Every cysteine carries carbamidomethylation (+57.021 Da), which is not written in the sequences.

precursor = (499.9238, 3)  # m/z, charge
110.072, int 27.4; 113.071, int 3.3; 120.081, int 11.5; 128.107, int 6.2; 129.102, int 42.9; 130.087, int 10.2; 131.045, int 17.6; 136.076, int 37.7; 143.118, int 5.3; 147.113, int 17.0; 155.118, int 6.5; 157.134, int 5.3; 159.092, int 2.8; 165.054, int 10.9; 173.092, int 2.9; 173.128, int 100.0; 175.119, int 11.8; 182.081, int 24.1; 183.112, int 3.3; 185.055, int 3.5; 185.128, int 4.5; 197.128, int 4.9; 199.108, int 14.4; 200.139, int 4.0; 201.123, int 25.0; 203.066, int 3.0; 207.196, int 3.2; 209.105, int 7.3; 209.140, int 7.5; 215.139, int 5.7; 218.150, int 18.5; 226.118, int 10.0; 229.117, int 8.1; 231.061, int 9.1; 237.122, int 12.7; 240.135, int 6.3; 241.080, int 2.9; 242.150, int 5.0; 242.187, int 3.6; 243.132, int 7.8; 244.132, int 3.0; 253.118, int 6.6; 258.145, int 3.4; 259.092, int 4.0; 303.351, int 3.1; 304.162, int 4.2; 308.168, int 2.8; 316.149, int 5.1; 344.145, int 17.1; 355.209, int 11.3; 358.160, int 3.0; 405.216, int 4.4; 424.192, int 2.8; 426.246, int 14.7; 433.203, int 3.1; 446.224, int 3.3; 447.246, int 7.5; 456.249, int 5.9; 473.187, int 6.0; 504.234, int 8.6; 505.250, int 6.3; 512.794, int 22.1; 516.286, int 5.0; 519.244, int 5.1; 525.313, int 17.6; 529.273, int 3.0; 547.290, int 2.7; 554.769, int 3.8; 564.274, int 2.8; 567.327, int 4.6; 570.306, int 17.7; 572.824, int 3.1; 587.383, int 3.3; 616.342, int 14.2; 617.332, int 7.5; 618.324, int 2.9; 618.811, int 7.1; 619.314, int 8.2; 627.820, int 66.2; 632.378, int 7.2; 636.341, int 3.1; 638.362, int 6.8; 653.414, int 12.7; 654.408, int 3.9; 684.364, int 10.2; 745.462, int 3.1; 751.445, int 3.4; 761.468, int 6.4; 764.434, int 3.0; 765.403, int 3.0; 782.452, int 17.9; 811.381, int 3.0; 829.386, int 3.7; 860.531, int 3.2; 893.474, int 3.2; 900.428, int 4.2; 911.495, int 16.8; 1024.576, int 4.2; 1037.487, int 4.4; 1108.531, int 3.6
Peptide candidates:
#1 [Carbamyl]-SIDDLEEKVAHAK | good, 85%
Modified residues: carbamylation on the N-terminus
Chemical formula: C63H104N18O24
Calculated mass: 1496.7471 Da
Explained intensity: 46%
Bond coverage: 12 of 12
Residues whose order the peaks leave open: none
Peak identities: y_11++ = 627.82, y_1-H2O = 129.10, Imm-H = 110.07, y_2-NH3 = 201.12, y_9++ = 512.79, y_2 = 218.15, y_7 = 782.45, y_10++ = 570.31, y_5 = 525.31, b_1 = 131.05, IDD internal = 344.15, y_1 = 147.11, y_8 = 911.50, y_4 = 426.25, y_6 = 653.41, y_3 = 355.21, y_1-NH3 = 130.09, y_12++ = 684.36, b_2-H2O = 226.12, y_11-H2O++ isotope = 619.31, y_8-H2O++ = 447.25, y_11-H2O++ = 618.81, DDLE internal = 473.19, y_8++ = 456.25, y_9 = 1024.58, y_2-H2O = 200.14, DLE internal = 358.16, y_7-H2O = 764.43, b_2 = 244.13

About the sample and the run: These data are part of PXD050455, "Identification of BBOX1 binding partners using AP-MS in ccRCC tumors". The biological source of the sample is Homo sapiens. The proteins underwent trypsin digestion. The peptide ions were fragmented by HCD; the mass spectrometer was Q Exactive HF.